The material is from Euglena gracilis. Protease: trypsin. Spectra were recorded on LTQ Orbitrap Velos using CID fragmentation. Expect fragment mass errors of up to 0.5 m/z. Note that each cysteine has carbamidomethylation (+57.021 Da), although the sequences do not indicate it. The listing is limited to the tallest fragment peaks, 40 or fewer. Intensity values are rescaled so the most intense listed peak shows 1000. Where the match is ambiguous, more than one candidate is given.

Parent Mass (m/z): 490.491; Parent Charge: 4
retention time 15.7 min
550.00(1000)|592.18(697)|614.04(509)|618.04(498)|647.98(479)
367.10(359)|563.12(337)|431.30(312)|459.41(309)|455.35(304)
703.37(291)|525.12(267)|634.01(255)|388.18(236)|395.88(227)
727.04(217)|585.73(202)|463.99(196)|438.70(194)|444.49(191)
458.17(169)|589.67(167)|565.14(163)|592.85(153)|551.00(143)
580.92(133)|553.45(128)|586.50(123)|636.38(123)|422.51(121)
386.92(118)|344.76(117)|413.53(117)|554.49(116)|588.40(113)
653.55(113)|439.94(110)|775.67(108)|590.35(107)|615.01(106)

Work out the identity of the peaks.
mz,ion
388.18,y4
459.41,y5
588.40,y6
703.37,y7
550.00,y11++
614.04,y13++
455.35,y14+++
775.67,y16++
563.12,y17+++
592.18,y18+++
525.12,b5
395.88,b8++
431.30,b9++
367.10,y11+++ or b7++

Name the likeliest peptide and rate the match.
ANSHDAHGAPLGKDEAAAAR 0.99

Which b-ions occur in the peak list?
b5, b8 and b9.

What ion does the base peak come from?
mz=550.00; ion=y11++; description=the last 11 residues (PLGKDEAAAAR), charge 2+

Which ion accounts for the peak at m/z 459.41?
The peak at m/z 459.41 belongs to y5, i.e. the last 5 residues (AAAAR), charge 1+.

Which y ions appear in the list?
y4, y5, y6, y7, y11, y13, y14, y16, y17 and y18.